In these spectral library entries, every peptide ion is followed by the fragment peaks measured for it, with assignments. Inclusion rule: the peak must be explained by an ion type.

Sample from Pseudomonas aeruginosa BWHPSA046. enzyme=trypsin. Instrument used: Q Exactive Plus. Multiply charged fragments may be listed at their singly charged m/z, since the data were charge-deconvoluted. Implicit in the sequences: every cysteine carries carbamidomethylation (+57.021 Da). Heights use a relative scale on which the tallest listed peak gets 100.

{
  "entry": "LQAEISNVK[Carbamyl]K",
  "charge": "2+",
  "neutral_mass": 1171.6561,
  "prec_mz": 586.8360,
  "ms2": [[84.045,21,"immonium E-H2O"],[84.082,15,"immonium K-NH3"],[86.097,100,"immonium L/I"],[87.055,6,"immonium N"],[101.071,26,"immonium Q"],[102.055,5,"immonium E"],[129.103,19,"y1-H2O"],[130.086,6,"y1-NH3"],[147.113,8,"y1"],[225.123,12,"b2-NH3"],[242.150,48,"b2"],[313.188,9,"b3"],[318.215,7,"y2"],[521.292,5,"y9-H2O^2"],[618.358,10,"y5"],[914.491,13,"y8-NH3"],[931.520,18,"y8"]]
}
Posterior probability: 90%